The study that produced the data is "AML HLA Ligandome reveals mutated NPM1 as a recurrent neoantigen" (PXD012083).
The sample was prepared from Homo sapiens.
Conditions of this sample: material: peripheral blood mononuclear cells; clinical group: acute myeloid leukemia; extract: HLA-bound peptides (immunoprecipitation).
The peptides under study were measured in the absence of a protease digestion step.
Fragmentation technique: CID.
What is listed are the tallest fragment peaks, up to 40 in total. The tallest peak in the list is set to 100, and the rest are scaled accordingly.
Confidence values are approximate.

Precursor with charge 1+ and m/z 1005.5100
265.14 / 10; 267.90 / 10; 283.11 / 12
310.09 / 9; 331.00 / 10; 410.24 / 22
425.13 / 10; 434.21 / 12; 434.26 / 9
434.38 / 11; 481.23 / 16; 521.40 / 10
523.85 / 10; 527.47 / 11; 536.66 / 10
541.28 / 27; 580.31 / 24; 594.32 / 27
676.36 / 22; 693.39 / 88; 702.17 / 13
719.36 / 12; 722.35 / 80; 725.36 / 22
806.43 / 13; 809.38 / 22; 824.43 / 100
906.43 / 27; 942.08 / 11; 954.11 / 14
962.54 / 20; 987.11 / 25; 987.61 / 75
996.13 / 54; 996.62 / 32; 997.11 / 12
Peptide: VPSPAQIMY, probability 99%
Modifications: none | Precursor error: +2.6 ppm | Explained intensity: 51% | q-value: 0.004 | Source protein: Protein RCC2 (RCC2, Q9P258) | Protein positions: 243-251 | Organism: Homo sapiens | Measured neutral mass: 1004.503 Da
Identified fragments: 410.24 internal-PAQI; 541.28 internal-PAQIM; 580.31 b(6); 594.32 internal-PSPAQI; 676.36 b(7)-NH3; 693.39 b(7); 722.35 y(6); 806.43 b(8)-H2O; 809.38 y(7); 824.43 b(8); 906.43 y(8)